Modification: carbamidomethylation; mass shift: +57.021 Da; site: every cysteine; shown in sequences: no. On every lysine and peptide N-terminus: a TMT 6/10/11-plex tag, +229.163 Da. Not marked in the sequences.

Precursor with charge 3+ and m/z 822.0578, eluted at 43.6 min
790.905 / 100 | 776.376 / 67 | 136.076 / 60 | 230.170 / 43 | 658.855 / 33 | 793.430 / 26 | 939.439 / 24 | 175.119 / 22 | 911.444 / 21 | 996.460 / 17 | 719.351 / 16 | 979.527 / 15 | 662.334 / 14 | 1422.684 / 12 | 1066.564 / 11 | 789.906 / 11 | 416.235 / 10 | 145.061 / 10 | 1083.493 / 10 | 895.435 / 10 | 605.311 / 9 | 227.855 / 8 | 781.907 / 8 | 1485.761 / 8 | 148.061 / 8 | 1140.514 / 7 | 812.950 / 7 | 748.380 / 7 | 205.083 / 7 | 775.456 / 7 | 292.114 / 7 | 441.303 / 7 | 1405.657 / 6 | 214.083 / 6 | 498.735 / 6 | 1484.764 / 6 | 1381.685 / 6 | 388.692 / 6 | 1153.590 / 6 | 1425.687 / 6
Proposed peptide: GGSSSGGGYGSGGGGSSSVKGSSGE
Match confidence: 0.99
Mods: only the fixed ones
Elemental formula: C92[13C]8H160N28[15N]2O42
Calculated mass: 2463.1515 Da
Matched intensity: 58%
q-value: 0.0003
Protein match: Keratin, type II cytoskeletal 2 epidermal (KRT2, P35908)
Position in protein: 604-628
Organism: Homo sapiens
Order not fixed by the main ion series: G1-S5, S18-V19, K20-S22
Peaks accounted for:
790.905 / 100 [?] | 776.376 / 67 [b8] | 136.076 / 60 [imm. Y] | 230.170 / 43 [cleaved tag] | 658.855 / 33 [?] | 793.430 / 26 [y6] | 939.439 / 24 [b9] | 175.119 / 22 [?] | 911.444 / 21 [a9] | 996.460 / 17 [b10] | 719.351 / 16 [b7] | 979.527 / 15 [y8] | 662.334 / 14 [b6] | 1422.684 / 12 [?] | 1066.564 / 11 [y9] | 789.906 / 11 [?] | 416.235 / 10 [?] | 145.061 / 10 [internal GS] | 1083.493 / 10 [b11] | 895.435 / 10 [?] | 605.311 / 9 [b5] | 227.855 / 8 [?] | 781.907 / 8 [?] | 1485.761 / 8 [?] | 148.061 / 8 [y1] | 1140.514 / 7 [b12] | 812.950 / 7 [?] | 748.380 / 7 [a8] | 205.083 / 7 [y2] | 775.456 / 7 [?] | 292.114 / 7 [y3] | 441.303 / 7 [?] | 1405.657 / 6 [?] | 214.083 / 6 [?] | 498.735 / 6 [?] | 1484.764 / 6 [?] | 1381.685 / 6 [y14] | 388.692 / 6 [?] | 1153.590 / 6 [y10] | 1425.687 / 6 [?]

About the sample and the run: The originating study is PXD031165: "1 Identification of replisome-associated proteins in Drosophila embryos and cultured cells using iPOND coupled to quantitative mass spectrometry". In terms of species, the sample is from Drosophila melanogaster. Conditions of this sample: extract: iPOND streptavidin pull-down of EdU-labelled nascent chromatin; multiplexed conditions: EdU pulse and thymidine chase replicates. The protease used was trypsin. Note that fragmentation was by HCD.